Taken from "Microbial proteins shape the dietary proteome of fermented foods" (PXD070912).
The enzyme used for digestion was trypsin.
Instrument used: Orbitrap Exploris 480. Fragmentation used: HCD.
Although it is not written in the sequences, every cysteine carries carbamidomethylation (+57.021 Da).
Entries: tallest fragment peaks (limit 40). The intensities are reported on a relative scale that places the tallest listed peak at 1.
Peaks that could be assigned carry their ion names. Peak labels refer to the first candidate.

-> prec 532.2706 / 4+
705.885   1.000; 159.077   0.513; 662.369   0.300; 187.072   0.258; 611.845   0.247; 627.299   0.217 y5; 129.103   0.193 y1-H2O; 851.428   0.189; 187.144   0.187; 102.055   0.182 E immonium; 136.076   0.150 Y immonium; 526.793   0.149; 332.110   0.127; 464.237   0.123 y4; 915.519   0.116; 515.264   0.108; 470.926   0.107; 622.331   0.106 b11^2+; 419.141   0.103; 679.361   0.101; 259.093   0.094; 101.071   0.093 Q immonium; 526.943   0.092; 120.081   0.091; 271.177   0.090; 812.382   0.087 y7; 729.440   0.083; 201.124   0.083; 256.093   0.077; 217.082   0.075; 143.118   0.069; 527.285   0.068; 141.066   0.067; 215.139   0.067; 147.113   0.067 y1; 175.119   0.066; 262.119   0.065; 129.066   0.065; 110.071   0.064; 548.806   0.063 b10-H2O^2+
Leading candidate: TKEKLQDIASEAGQYSTEK (probable, 90%)
Modifications: none; Precursor error: -0.3 ppm; Share of listed intensity explained: 21%; Bond coverage: 5 of 18; Measured neutral mass: 2125.053 Da